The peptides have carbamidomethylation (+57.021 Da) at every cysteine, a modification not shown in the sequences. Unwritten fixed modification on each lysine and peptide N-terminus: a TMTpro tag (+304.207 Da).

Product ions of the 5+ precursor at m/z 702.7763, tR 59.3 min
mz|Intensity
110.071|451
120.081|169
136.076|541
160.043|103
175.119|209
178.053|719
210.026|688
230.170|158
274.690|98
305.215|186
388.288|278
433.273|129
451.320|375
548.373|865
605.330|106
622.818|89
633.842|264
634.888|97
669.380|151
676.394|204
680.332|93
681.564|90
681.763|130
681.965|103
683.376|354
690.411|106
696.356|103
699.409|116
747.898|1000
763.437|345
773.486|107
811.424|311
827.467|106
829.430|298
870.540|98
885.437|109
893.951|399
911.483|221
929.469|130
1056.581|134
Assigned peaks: y1 +K = 451.32, y2 +P = 548.37, y2(2+) = 274.69, y5(2+) +KCQ = 634.89, y6(2+) +E = 699.41, y8(2+) +GA = 763.44, y9(2+) +Q = 827.47, b1 +Q = 433.27, b6 = 870.54, internal-GAEK = 690.41, immonium H = 110.07, immonium Y = 136.08, whole tag = 305.22
Proposed peptide: QVAGPLHSNGVEYEAQGAEKCQPK 0.90
Modifications: only the fixed ones
Chemical formula: C134[13C]21H248N36[15N]6O47S
Theoretical neutral mass: 3508.8554 Da
Backbone bonds with an ion: 8 of 23
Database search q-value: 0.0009
Protein match: Sodium-coupled neutral amino acid transporter 4 (Slc38a4, Q8R1S9)
Residues: 301-324
Species: Mus musculus
Neutral mass: 3508.845 Da
Order not fixed by the main ion series: V2-L6, H7-A15, G17-A18, K20-Q22

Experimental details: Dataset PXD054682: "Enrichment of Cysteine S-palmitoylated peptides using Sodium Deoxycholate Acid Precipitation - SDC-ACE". The study covers Acyrthosiphon pisum and Mus musculus. Experimental condition: material: tissue membrane protein fraction (pooled TMT mix of six tissues); tmt channels: kidney, heart, brain, liver, brown adipose tissue, white adipose tissue (2 replicates each), tissue mixture; extract: SDC-ACE enriched de-palmitoylated peptides; method: TMTpro labelling, high pH RP fractionation, Orbitrap Exploris 480, HCD; fraction: high pH fraction 04. Peptides were produced with trypsin as the protease. Method used for fragmentation: HCD.